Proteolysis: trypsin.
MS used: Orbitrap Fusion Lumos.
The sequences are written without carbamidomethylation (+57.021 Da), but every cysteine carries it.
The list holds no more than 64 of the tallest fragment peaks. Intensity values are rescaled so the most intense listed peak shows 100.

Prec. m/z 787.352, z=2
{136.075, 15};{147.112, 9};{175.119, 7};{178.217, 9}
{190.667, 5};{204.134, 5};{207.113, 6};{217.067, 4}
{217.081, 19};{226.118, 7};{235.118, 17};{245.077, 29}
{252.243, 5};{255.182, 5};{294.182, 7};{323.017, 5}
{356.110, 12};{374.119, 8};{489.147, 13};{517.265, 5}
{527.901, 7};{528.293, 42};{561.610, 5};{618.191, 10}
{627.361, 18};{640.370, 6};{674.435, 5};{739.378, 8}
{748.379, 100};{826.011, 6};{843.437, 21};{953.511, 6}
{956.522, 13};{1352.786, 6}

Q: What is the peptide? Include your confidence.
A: DEEDEITDVPHFK (99%)

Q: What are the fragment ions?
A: y1 (147.112) | y2 (294.182) | y4 (528.293) | y5 (627.361) | y7 (843.437) | y8 (956.522) | b2 (245.077) | b3 (374.119) | b4 (489.147) | b5 (618.191) | b3-18 (356.110) | a2 (217.081) | PH internal (235.118)

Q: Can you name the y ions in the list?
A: y1, y2, y4, y5, y7 and y8.

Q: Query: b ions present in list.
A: b2, b3, b4 and b5.